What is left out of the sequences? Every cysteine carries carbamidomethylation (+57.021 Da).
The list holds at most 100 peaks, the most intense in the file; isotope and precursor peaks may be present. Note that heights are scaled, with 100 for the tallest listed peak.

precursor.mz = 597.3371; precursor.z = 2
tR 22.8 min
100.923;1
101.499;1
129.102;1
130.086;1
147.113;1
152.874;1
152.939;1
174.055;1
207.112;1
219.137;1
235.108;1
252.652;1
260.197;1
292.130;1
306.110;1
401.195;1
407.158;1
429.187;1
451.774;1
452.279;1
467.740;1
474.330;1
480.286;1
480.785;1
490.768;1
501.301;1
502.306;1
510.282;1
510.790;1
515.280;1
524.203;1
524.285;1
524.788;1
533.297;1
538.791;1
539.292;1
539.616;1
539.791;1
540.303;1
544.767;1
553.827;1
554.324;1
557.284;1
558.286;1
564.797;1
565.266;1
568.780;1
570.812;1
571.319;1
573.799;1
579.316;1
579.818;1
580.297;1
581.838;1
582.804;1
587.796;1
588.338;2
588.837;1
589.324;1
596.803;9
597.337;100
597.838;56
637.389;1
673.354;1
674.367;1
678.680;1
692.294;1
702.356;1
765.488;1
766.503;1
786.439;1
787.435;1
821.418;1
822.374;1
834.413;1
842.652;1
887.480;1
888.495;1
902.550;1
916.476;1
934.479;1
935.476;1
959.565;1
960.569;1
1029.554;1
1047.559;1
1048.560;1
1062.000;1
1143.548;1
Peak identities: y1 147.113, y2 260.197, y4 474.330, y5 637.389, y6 765.488, y7 902.550, y7 2+ 451.774, y8 959.565, y8 2+ 480.286, y9 2+ 553.827, b2 235.108, b3 292.130, b4 429.187, b5 557.284, b8 934.479, b8 2+ 467.740, b9 1047.559, b9 2+ 524.285, y1-H2O 129.102, y1-NH3 130.086, b8-H2O 916.476, b9-H2O 1029.554, b9-H2O 2+ 515.280, a2 207.112, a4 401.195, parent-H2O 2+ 588.338, parent 2+ 597.337, y7 2+ M+1 452.279, y8 2+ M+1 480.785, b9 2+ M+1 524.788, y9 2+ M+1 554.324, b5 M+1 558.286, parent-H2O 2+ M+1 588.837, parent 2+ M+1 597.838, b8 M+1 935.476, y8 M+1 960.569, b9 M+1 1048.560
Assignment: SFGHKYTLIK
Certainty: confident, 99%
PTMs: none; Molecular formula: C57H88N14O14; Monoisotopic mass: 1192.6604 Da; Mass error: -0.7 ppm; Matched intensity: 91%; Order not shown by the fragments: T7-L8

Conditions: The peptide ions were fragmented by HCD. The peptides are synthetic standards.